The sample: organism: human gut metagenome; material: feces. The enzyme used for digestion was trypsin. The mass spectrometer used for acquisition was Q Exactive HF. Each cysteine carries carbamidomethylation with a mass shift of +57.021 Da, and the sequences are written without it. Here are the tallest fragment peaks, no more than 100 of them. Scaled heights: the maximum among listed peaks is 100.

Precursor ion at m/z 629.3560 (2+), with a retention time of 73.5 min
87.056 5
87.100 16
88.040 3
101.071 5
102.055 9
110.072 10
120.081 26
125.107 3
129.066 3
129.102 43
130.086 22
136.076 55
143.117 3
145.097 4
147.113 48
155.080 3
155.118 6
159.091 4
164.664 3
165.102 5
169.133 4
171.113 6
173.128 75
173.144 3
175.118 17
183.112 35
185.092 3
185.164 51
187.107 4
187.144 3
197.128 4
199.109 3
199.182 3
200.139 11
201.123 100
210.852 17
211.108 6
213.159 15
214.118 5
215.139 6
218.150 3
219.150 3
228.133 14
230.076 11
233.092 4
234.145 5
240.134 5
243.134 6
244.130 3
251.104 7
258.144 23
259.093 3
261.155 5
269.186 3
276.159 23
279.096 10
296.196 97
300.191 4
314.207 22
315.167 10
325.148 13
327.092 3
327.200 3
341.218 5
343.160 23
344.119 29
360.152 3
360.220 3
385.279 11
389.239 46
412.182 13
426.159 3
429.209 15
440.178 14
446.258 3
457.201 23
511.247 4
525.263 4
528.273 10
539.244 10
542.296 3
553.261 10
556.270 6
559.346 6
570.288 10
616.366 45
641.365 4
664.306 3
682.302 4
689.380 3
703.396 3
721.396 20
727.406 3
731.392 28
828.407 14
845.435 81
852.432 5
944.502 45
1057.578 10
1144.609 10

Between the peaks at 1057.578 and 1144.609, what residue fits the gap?
Observed difference: 87.031. Matching residue: serine (S). Residue mass: 87.032.

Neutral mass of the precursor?
By the relation M = (m/z − 1.00728) × 2, M is 1256.697 Da.

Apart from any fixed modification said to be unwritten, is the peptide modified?
None to report.

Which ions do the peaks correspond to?
ion	m/z
Imm-N	87.056
Imm-D	88.040
Imm-E	102.055
y1-H2O	129.102
y1-NH3	130.086
int(GI-CO)	143.117
y1	147.113
int(GI)	171.113
a2	173.128
b2-H2O	183.112
int(LV-CO)	185.164
b2	201.123
int(LV)	213.159
int(VN)	214.118
int(IE-CO)	215.139
int(GGI)	228.133
int(ND)	230.076
int(IE)	243.134
y2-H2O	258.144
b3-H2O	296.196
int(SLV)	300.191
b3	314.207
int(LVN)	327.200
int(GGII)	341.218
int(DGGI)	343.160
int(NDGG)	344.119
y3	389.239
y5	559.346
y6	616.366
y7	731.392
y8-NH3	828.407
y8	845.435
y9	944.502
y10	1057.578
y11	1144.609

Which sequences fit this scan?
LSLVNDGGIIEK, very strong, 99%

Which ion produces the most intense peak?
The ion b2 accounts for m/z 201.123: the first 2 residues (LS), charge 1+.

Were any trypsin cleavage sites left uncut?
Zero missed sites.

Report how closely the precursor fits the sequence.
Calculated m/z 629.3561 implies an error of -0.1 ppm.

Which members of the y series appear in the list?
y1, y3, y5, y6, y7, y8, y9, y10 and y11.